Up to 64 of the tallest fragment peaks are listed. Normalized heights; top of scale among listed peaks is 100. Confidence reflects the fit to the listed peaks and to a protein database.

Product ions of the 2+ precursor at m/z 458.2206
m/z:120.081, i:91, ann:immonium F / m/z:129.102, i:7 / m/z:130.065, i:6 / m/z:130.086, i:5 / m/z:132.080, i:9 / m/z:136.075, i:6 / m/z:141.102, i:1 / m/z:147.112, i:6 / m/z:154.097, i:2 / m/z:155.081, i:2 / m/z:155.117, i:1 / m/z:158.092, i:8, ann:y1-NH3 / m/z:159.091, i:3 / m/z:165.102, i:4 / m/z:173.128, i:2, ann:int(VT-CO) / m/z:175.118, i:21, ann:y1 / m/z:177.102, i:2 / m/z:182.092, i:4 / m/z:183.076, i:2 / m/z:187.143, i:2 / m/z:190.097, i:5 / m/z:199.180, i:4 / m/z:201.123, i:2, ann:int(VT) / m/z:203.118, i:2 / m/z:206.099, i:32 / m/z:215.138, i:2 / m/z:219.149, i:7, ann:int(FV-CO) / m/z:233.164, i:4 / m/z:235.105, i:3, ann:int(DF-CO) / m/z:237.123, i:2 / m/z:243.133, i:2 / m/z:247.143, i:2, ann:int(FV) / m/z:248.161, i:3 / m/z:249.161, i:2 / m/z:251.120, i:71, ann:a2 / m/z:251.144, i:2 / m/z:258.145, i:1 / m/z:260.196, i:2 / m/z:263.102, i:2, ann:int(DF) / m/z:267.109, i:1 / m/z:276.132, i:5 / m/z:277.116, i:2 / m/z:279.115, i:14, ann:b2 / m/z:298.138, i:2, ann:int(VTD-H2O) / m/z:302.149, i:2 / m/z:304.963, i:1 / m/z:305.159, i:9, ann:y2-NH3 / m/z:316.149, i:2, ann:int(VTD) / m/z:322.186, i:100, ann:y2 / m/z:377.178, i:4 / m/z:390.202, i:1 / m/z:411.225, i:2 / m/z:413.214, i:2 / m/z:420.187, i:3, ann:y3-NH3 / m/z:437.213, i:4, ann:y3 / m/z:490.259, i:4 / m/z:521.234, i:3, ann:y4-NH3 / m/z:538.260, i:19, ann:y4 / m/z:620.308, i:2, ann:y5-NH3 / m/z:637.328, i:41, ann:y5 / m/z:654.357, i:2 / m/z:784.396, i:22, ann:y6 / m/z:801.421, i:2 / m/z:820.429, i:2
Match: MFVTDFR
Chance of being right: 99%
Elemental formula: C42H62N10O11S | Monoisotopic mass: 914.4320 Da | Share of listed intensity explained: 73% | Backbone bonds with an ion: 6 of 6 | Precursor neutral mass: 914.427 Da

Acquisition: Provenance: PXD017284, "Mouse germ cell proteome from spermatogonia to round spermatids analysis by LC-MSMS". Sample organism: Mus musculus. Sample details: material: male germ cells; fraction: fraction 4. Proteins were cut into peptides with trypsin. Instrument and fragmentation method: Q Exactive HF, HCD.